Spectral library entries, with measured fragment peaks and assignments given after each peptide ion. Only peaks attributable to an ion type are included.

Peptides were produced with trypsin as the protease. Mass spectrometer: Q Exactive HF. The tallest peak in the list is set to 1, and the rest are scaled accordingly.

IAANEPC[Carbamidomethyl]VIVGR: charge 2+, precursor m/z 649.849
m/z 157.134 intensité 0.318 a2
m/z 175.118 intensité 0.156 y1
m/z 185.128 intensité 0.381 b2
m/z 186.087 intensité 0.149 int(AN)
m/z 232.139 intensité 0.157 y2
m/z 244.092 intensité 0.116 int(NE)
m/z 256.164 intensité 0.081 b3
m/z 315.128 intensité 0.069 int(ANE)
m/z 331.207 intensité 0.108 y3
m/z 357.160 intensité 0.090 int(PC[Carbamidomethyl]V)
m/z 386.164 intensité 0.086 int(AANE)
m/z 400.725 intensité 0.211 y7++
m/z 444.292 intensité 0.141 y4
m/z 470.240 intensité 0.076 int(PC[Carbamidomethyl]VI)
m/z 543.357 intensité 0.072 y5
m/z 703.388 intensité 0.095 y6
m/z 800.444 intensité 1.000 y7
m/z 929.483 intensité 0.123 y8
m/z 1043.526 intensité 0.167 y9
m/z 1114.565 intensité 0.141 y10
m/z 1185.591 intensité 0.065 y11
Reliability: 0.99

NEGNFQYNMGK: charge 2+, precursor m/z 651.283
m/z 101.071 intensité 0.211 imm Q
m/z 102.055 intensité 0.577 imm E
m/z 120.081 intensité 0.390 imm F
m/z 129.102 intensité 0.600 y1-H2O
m/z 130.086 intensité 0.223 y1-NH3
m/z 136.076 intensité 0.357 imm Y
m/z 147.113 intensité 0.456 y1
m/z 172.071 intensité 0.194 int(GN)
m/z 186.122 intensité 0.197 y2-H2O
m/z 204.134 intensité 0.776 y2
m/z 216.098 intensité 1.000 a2
m/z 226.082 intensité 0.498 b2-H2O
m/z 244.093 intensité 0.772 b2
m/z 276.133 intensité 0.250 int(FQ)
m/z 278.113 intensité 0.214 int(YN)
m/z 335.175 intensité 0.495 y3
m/z 432.188 intensité 0.180 y4-NH3
m/z 449.218 intensité 0.593 y4
m/z 612.281 intensité 0.623 y5
m/z 723.314 intensité 0.274 y6-NH3
m/z 740.334 intensité 0.198 y6
m/z 887.404 intensité 0.213 y7
m/z 1058.474 intensité 0.281 y9
Reliability: 0.99

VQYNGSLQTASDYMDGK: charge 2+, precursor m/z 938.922
m/z 129.102 intensité 0.629 y1-H2O
m/z 136.076 intensité 0.631 imm Y
m/z 147.112 intensité 0.274 y1
m/z 204.134 intensité 0.198 y2
m/z 228.134 intensité 1.000 b2
m/z 319.158 intensité 0.268 y3
m/z 613.259 intensité 0.221 y5
m/z 728.293 intensité 0.163 y6
m/z 815.319 intensité 0.267 y7
m/z 886.352 intensité 0.155 y8
m/z 987.412 intensité 0.276 y9
m/z 1098.419 intensité 0.181 y10-NH3
m/z 1115.452 intensité 0.151 y10
m/z 1228.528 intensité 0.168 y11
Reliability: 0.99

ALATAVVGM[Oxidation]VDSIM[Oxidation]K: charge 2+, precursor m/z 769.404
m/z 129.102 intensité 0.948 y1-H2O
m/z 130.087 intensité 0.131 y1-NH3
m/z 147.112 intensité 0.489 y1
m/z 157.134 intensité 0.747 a2
m/z 185.128 intensité 1.000 b2
m/z 226.119 intensité 0.514 int(ATA-H2O)
m/z 244.129 intensité 0.144 int(ATA)
m/z 256.163 intensité 0.230 b3
m/z 294.148 intensité 0.304 y2
m/z 339.203 intensité 0.360 b4-H2O
m/z 410.240 intensité 0.313 b5-H2O
m/z 428.249 intensité 0.264 b5
m/z 430.266 intensité 0.268 y4-CH4SO
m/z 848.415 intensité 0.689 y8-CH4SO
m/z 912.417 intensité 0.379 y8
m/z 947.482 intensité 0.486 y9-CH4SO
m/z 1011.484 intensité 0.252 y9
m/z 1046.546 intensité 0.148 y10-CH4SO
Reliability: 0.99